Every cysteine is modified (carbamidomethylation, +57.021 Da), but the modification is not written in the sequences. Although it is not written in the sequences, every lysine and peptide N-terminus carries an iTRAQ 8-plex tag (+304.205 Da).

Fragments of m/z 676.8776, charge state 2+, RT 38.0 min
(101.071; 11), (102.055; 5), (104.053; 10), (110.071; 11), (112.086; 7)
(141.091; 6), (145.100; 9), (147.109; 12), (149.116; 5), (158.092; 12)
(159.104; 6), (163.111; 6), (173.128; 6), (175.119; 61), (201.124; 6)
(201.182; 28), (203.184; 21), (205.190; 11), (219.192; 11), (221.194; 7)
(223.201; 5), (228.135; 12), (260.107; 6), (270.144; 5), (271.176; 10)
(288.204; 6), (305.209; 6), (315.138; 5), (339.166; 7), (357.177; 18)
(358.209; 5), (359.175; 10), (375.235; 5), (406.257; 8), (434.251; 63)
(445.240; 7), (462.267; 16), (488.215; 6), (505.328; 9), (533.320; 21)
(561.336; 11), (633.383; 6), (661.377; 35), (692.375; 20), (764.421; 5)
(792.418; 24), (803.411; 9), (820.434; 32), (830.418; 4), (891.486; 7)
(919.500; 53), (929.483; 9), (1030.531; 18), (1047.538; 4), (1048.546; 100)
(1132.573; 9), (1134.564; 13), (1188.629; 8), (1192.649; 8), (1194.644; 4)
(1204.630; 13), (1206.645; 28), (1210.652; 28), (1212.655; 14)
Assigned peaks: y1 (175.119); y2 (288.204); y3 (375.235); y4 (462.267); y5 (561.336); y6 (692.375); y7 (820.434); y8 (919.500); b1 (434.251); b2 (533.320); b3 (661.377); b4 (792.418); b5 (891.486); y1-NH3 (158.092); y2-NH3 (271.176); y3-NH3 (358.209); y4-NH3 (445.240); y7-NH3 (803.411); b7-H2O (1047.538); b7-NH3 (1048.546); a1 (406.257); a2 (505.328); a3 (633.383); internal SL-CO (173.128); internal SL (201.124); internal VQ (228.135); internal QM (260.107); internal VQM (359.175); Imm-Q (101.071); Imm-E (102.055); Imm-M (104.053); Imm-R-NH3 (112.086)
Sequence: EVQMVSSLR
Confidence: firm
Chemical formula: C50[13C]7H101N16[15N]O18S | Theoretical neutral mass: 1351.7436 Da | Intensity explained: 63% | Backbone bonds with an ion: 8 of 8 | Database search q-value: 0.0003

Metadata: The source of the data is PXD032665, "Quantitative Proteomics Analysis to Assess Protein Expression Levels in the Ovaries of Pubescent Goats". Material from Capra hircus was analysed. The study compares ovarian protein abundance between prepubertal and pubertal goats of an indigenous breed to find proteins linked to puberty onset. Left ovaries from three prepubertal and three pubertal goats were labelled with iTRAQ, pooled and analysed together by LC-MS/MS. Digested with trypsin. Measured on Q Exactive HF.